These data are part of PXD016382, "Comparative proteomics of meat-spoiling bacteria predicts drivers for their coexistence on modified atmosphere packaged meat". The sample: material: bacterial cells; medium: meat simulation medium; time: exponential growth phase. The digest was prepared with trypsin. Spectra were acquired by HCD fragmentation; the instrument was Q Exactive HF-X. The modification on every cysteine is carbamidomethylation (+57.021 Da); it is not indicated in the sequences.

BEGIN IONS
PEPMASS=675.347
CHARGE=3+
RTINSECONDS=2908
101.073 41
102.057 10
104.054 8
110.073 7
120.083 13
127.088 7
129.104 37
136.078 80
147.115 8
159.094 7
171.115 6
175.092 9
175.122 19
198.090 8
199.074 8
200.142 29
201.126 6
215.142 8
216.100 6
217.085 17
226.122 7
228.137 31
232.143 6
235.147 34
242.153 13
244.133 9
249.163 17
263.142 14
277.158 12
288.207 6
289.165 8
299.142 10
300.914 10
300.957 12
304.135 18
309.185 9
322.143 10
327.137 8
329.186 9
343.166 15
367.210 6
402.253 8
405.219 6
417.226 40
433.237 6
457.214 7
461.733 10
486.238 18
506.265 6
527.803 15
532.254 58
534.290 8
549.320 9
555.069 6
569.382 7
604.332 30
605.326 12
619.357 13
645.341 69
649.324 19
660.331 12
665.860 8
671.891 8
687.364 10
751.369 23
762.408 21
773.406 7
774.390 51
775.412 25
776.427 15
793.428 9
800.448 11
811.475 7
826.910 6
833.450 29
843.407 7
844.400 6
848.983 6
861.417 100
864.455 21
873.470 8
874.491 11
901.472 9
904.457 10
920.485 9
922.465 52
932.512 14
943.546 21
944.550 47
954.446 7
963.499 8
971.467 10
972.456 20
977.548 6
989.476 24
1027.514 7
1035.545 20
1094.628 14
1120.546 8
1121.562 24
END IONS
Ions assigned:
175.122 → y(1) +R
289.165 → y(2) +N
417.226 → y(3) +Q
532.254 → y(4) +D
645.341 → y(5) +I
774.390 → y(6) +E
861.417 → y(7) +S
989.476 → y(8) +Q
263.142 → b(2) +VY
506.265 → b(4) +DK
619.357 → b(5) +I
793.428 → b(7) +SS
922.465 → b(8) +E
461.733 → b(8)^2
1035.545 → b(9) +I
843.407 → y(7)-H2O
844.400 → y(7)-NH3
971.467 → y(8)-H2O
972.456 → y(8)-NH3
486.238 → y(8)-H2O^2
751.369 → y(13)-NH3^2
775.412 → b(7)-H2O
904.457 → b(8)-H2O
235.147 → a(2)
198.090 → internal-QS-H2O
199.074 → internal-SE-H2O
201.126 → internal-IS
216.100 → internal-QS
217.085 → internal-SE
242.153 → internal-IQ
244.133 → internal-DK
329.186 → internal-IQS
101.073 → imm Q
102.057 → imm E
136.078 → imm Y
Putative peptide: VYDKISSEIQSEIDQNR (99%)
PTMs: none
Formula: C85H138N24O33
Calculated monoisotopic mass: 2022.9858 Da
Protein match: Peptide chain release factor 1 (prfA, A0A1D2KDG6)
Location: 276-292
Organism: Brochothrix thermosphacta
Precursor neutral mass: 2023.019 Da
Stretches of unproven order: V1-Y2, D3-K4